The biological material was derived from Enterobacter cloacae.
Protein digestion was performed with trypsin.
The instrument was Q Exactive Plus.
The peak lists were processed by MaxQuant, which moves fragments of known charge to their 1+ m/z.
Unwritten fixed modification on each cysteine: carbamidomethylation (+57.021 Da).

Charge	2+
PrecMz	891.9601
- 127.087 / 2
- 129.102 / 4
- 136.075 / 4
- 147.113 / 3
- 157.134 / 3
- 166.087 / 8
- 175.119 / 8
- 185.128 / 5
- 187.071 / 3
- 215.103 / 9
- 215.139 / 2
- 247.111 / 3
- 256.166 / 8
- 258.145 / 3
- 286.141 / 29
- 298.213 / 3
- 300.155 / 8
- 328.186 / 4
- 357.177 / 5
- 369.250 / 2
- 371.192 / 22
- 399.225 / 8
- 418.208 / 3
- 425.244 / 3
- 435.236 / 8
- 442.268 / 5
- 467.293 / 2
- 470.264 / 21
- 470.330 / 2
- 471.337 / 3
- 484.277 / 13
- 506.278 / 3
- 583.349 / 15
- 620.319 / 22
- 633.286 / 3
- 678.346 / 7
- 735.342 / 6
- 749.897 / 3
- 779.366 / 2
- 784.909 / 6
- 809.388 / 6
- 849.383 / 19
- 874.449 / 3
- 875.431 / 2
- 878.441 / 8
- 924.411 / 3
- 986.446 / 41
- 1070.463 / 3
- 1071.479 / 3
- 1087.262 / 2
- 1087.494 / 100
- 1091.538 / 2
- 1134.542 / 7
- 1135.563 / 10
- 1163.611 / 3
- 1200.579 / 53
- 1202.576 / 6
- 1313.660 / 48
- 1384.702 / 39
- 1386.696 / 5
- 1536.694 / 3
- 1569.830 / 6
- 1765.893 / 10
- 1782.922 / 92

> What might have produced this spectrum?
VDALALITHNDNAPYR
Confidence in the match: high

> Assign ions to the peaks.
175.119 = y1 +R, 435.236 = y3 +PY, 506.278 = y4 +A, 620.319 = y5 +N, 735.342 = y6 +D, 849.383 = y7 +N, 986.446 = y8 +H, 1087.494 = y9 +T, 1200.579 = y10 +I, 1313.660 = y11 +L, 1384.702 = y12 +A, 784.909 = y14++ +AL, 215.103 = b2 +VD, 286.141 = b3 +A, 399.225 = b4 +L, 470.264 = b5 +A, 583.349 = b6 +L, 1163.611 = b11, 418.208 = y3-NH3, 1070.463 = y9-NH3, 258.145 = a3, 442.268 = a5, 1782.922 = precursor, 157.134 = AL-CO internal, 185.128 = AL internal, 187.071 = DA internal, 215.139 = IT internal, 256.166 = ALA internal, 298.213 = LAL internal, 300.155 = DAL internal, 369.250 = ALAL internal, 371.192 = DALA internal, 136.075 = Y immonium, 1071.479 = y9-NH3 isotope

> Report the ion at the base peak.
The ion y9 accounts for m/z 1087.494: the last 9 residues (THNDNAPYR), charge 1+.

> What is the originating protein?
Elongation factor 4 (lepA, A0A7H8UED1), residues 492 to 507.

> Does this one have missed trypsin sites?
Zero.

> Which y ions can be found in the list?
y1, y3, y4, y5, y6, y7, y8, y9, y10, y11, y12 and y14.